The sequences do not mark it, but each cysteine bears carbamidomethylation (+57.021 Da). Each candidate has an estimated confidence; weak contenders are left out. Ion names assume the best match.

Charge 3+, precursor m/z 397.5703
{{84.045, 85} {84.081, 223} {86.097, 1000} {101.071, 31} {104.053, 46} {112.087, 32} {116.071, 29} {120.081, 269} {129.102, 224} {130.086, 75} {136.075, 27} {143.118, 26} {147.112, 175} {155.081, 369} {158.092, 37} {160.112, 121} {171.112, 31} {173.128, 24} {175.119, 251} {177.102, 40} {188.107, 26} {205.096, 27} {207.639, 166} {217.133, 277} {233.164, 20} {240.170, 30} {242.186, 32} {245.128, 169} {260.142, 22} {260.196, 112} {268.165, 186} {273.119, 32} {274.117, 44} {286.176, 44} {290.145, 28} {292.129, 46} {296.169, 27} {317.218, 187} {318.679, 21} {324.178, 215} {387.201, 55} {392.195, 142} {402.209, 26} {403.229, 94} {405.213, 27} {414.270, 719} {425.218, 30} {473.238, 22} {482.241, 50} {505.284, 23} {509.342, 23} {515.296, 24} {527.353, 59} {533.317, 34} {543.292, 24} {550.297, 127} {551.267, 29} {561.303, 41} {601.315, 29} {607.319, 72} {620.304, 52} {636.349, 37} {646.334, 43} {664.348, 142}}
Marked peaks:
- imm. K-NH3, 84.08
- imm. L/I, 86.10
- imm. M, 104.05
- imm. F, 120.08
- y1-H2O, 129.10
- y1-NH3, 130.09
- internal GL-CO, 143.12
- y1, 147.11
- internal PG, 155.08
- internal GL, 171.11
- internal GF-CO, 177.10
- internal GF, 205.10
- y4 2+, 207.64
- y2-H2O, 242.19
- b2, 260.14
- y2, 260.20
- internal LPG, 268.17
- internal GFS-H2O, 274.12
- internal GFS, 292.13
- y3, 317.22
- internal GFSL, 405.21
- y4, 414.27
- y5, 527.35
- b5, 551.27
- a6, 636.35
- b6-H2O, 646.33
- b6, 664.35
Best candidate: MKGFSLLPGLK [99%]
Modified residues: none
Theoretical neutral mass: 1189.6893 Da
Precursor error: -0.2 ppm
Cleavages seen: 7 of 10
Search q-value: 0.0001
Residues whose order the peaks leave open: M1-K2, G3-S5

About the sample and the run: Proteolytic enzyme: trypsin.